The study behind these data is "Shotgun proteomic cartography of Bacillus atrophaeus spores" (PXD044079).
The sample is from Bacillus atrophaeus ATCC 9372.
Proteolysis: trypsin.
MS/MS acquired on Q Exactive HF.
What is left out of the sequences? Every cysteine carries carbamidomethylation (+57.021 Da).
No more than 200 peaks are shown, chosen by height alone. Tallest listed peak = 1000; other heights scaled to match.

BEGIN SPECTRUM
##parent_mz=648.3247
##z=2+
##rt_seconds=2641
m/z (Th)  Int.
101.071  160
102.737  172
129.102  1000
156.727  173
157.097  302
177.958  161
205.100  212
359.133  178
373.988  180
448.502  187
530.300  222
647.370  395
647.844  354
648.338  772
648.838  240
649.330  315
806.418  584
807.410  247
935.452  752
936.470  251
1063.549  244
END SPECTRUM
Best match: TMKEFEQNIR
P(correct): 90%
Formula: C55H90N16O18S; Monoisotopic mass: 1294.6340 Da; Explained intensity: 31%; Backbone bonds with an ion: 4 of 9; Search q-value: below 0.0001; Source protein: GTPase Der (engA, A0ABN3ZB85); Location: 305-314; Organism: Bacillus atrophaeus; Observed mass: 1294.635 Da
Peak annotations:
101.071: immonium Q
205.100: a2
530.300: y4
806.418: y6
935.452: y7
1063.549: y8